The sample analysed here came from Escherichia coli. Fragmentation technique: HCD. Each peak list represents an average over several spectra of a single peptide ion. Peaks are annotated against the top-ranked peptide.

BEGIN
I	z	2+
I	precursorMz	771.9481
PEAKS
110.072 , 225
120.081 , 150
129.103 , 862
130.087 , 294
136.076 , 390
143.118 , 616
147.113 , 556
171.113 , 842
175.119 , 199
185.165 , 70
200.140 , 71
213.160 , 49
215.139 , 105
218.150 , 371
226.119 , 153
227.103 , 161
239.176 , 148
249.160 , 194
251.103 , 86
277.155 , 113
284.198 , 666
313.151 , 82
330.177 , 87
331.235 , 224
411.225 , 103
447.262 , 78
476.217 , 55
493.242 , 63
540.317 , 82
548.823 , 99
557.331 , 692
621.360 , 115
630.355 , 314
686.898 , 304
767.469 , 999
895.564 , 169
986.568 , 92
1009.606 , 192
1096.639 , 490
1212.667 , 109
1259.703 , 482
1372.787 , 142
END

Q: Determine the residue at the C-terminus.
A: The residue is lysine (K).

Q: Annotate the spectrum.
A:
  767.469 y7
  129.103 y1-H2O
  171.113 b2
  557.331 y5
  284.198 b3
  143.118 a2
  147.113 y1
  1096.639 y10
  1259.703 y11
  136.076 Imm-Y
  218.150 y2
  630.355 y11++
  686.898 y12++
  130.087 y1-NH3
  331.235 y3
  249.160 int. IY-CO
  1009.606 y9
  895.564 y8
  227.103 int. PE
  1372.787 y12
  621.360 int. PLPELA
  277.155 int. IY
  1212.667 b11
  411.225 int. PELA
  548.823 y10++
  986.568 b9
  330.177 int. SNK
  251.103 int. YS
  447.262 b4
  200.140 y2-H2O
  185.165 int. VI-CO
  493.242 int. YSNK
  213.160 int. VI

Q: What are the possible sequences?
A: {"AVIYSNKPLPELAK": 0.99}